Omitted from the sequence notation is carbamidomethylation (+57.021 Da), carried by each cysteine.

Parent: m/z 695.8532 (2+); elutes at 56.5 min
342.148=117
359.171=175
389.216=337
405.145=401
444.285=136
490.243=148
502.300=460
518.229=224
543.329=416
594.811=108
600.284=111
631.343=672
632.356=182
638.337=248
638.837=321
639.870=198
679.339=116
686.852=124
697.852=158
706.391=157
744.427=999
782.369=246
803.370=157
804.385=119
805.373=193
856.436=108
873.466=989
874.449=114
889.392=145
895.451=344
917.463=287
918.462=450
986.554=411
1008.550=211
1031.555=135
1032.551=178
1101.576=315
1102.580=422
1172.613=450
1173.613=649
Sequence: SMADLEIEINQK (prob. 50%); else SMADLEIELNQK (prob. 50%)
The sequence fits with Ile and with Leu.
Peaks accounted for (top candidate):
389.216	y3
405.145	b4
502.300	y4
518.229	b5
631.343	y5
744.427	y6
856.436	y7-NH3
873.466	y7
889.392	b8
986.554	y8
1101.576	y9
1102.580	y9 isotope
1172.613	y10
1173.613	y10 isotope

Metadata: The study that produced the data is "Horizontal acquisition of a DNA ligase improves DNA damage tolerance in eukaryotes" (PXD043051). Organism: Adineta vaga. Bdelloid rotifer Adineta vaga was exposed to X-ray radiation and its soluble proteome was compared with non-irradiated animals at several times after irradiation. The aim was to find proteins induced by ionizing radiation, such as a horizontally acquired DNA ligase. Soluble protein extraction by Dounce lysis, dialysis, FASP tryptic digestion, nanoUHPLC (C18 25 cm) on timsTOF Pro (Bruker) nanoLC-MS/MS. Conditions of this sample: material: whole animal soluble protein extract. The digest was prepared with trypsin. The measurements were made on timsTOF Pro.